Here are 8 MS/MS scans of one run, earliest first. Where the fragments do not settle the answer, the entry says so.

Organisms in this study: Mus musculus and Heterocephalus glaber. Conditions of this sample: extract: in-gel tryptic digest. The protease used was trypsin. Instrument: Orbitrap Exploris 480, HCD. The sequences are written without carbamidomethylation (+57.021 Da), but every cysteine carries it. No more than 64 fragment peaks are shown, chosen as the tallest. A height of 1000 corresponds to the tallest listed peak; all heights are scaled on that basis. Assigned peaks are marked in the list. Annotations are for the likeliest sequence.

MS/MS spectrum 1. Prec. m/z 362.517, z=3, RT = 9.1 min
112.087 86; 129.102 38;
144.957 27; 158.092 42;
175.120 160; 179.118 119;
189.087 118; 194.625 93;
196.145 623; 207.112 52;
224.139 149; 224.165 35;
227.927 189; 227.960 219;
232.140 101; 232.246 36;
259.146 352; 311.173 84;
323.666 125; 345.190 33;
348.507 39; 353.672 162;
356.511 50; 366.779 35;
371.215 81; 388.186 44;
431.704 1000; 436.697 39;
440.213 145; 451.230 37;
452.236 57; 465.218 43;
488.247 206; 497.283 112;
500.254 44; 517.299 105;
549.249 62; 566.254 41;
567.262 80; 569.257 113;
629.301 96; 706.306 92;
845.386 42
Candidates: no reliable match

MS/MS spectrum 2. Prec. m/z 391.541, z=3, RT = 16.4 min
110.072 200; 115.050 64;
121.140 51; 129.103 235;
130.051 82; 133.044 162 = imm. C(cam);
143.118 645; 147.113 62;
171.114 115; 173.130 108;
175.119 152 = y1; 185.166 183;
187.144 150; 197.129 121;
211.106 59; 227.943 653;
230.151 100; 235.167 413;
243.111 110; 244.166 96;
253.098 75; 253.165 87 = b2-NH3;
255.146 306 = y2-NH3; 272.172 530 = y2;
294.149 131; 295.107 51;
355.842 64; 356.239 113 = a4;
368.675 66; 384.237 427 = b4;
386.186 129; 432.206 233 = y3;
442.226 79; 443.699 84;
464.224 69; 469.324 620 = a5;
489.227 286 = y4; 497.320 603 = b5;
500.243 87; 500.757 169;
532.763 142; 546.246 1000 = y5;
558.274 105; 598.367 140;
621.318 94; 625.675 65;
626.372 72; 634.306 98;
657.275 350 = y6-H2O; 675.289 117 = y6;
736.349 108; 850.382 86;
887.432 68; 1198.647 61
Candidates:
- IRGGLEGGCPR with an M+1 precursor - 0.99

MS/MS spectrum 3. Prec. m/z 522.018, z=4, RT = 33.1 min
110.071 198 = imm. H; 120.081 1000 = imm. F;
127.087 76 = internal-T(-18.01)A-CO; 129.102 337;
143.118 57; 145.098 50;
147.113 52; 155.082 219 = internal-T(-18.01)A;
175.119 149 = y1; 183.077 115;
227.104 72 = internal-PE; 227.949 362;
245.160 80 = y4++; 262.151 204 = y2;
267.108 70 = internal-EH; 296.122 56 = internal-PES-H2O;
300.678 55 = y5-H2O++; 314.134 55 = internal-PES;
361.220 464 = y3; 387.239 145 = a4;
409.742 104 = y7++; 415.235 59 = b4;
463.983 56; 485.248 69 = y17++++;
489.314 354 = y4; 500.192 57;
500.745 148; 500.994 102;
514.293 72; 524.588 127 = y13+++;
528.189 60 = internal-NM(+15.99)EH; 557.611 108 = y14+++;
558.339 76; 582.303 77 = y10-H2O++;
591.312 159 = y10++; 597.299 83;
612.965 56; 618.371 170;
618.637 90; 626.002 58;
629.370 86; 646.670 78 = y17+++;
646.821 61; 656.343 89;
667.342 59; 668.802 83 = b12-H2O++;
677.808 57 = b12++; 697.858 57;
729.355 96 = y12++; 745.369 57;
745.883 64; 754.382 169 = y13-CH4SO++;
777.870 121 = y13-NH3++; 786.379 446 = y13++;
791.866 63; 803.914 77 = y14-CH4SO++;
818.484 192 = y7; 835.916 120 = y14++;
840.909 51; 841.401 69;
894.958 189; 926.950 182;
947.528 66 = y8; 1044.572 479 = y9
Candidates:
- FLT(-18.01)AVNM(+15.99)EHPESLEKVSR - 0.85

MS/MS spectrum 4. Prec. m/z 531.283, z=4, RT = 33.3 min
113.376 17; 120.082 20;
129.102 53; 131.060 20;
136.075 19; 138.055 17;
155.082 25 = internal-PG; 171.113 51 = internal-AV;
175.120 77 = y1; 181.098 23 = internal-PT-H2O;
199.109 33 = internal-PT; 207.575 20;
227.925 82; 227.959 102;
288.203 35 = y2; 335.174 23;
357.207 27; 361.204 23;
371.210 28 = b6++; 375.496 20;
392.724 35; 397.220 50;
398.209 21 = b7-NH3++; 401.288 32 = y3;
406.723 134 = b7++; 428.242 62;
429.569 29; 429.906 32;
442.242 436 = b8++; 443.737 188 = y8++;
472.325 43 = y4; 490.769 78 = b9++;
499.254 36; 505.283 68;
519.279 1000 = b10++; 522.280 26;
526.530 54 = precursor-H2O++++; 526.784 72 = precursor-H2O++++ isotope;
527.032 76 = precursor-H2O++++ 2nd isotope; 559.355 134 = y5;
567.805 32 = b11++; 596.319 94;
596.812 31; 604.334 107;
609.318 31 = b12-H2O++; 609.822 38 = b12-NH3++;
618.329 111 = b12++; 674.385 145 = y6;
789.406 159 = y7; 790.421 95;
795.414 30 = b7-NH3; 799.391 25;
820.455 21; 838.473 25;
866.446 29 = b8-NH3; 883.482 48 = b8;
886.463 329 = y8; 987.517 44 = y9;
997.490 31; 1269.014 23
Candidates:
- RREEAVAAPGPTPDDSALLR with an M+1 precursor - 0.99

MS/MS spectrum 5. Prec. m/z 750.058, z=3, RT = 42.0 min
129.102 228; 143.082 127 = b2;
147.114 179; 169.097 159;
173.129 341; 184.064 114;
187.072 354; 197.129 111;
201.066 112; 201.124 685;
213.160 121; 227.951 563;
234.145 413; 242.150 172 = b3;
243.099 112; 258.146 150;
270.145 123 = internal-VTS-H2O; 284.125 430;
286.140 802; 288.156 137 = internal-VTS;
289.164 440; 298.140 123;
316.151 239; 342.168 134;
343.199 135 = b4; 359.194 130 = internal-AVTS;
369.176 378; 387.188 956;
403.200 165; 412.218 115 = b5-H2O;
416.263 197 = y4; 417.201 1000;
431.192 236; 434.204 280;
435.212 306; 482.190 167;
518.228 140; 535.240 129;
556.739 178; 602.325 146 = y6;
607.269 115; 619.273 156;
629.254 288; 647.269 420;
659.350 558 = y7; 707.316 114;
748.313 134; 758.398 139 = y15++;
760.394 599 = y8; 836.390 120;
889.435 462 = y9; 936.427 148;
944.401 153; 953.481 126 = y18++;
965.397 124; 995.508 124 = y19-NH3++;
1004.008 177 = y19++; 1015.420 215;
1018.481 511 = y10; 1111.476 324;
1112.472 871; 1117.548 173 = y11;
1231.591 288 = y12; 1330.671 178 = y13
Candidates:
- AAVTSLW(+3.99)GKVNVEETGGEALGR - 0.85

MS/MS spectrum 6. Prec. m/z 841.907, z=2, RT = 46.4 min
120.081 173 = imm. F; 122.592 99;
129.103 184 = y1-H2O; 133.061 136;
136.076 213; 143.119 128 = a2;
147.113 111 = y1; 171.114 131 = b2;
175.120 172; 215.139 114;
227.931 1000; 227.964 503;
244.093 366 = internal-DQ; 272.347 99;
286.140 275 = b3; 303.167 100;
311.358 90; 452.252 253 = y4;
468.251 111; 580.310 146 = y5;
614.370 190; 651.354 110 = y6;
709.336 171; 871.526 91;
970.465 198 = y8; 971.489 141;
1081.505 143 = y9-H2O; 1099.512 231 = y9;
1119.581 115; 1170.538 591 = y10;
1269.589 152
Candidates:
- GLDQVAEEW(+3.99)AQGTFK - 0.85

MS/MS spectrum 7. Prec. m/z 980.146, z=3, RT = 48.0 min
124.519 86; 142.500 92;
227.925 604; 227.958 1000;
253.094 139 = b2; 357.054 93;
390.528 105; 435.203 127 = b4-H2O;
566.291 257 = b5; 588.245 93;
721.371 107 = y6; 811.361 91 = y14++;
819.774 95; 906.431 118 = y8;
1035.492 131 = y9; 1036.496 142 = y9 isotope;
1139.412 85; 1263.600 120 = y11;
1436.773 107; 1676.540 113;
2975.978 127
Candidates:
- DHSLLPGIAAGNIGPNM(+15.99)DLENADNGFLR with an M+1 precursor - 0.75
- DHSLLP(+15.99)GIAAGNIGPNMDLENADNGFLR with an M+1 precursor - 0.15

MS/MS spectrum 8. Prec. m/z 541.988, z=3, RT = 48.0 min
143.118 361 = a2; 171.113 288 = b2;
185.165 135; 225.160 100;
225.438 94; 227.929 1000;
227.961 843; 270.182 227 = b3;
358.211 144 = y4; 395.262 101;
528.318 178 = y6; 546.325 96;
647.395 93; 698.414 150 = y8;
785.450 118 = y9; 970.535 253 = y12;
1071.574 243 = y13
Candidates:
- GLVAVITGGASGLGLGT(-18.01)AK - 0.35